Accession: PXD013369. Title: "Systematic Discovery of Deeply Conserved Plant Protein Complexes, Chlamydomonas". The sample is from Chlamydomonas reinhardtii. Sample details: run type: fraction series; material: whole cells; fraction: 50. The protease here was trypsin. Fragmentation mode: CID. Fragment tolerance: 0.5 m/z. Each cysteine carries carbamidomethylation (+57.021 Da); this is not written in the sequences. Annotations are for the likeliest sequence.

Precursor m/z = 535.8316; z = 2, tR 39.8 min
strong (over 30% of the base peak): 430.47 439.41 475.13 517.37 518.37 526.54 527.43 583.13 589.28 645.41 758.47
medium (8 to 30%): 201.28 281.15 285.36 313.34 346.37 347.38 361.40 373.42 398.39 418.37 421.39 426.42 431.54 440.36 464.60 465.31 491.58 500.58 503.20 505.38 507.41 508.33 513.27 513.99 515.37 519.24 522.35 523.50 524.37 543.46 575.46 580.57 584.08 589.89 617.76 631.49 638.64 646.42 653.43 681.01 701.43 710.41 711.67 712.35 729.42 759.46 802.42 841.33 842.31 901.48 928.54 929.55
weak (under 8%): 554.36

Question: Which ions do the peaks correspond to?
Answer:
y7 758.47
parent-H2O++ 526.54
y6 645.41
y5 517.37
y7 isotope 759.46
b5 426.42
b4 313.34
y9 928.54
y4 418.37
y6 isotope 646.42
b8 710.41
y3 361.40
b7 653.43
y9 isotope 929.55
b6 554.36

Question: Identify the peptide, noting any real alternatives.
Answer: AAGLIQVGTLK (confidence 99%)

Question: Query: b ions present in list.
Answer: b4, b5, b6, b7 and b8.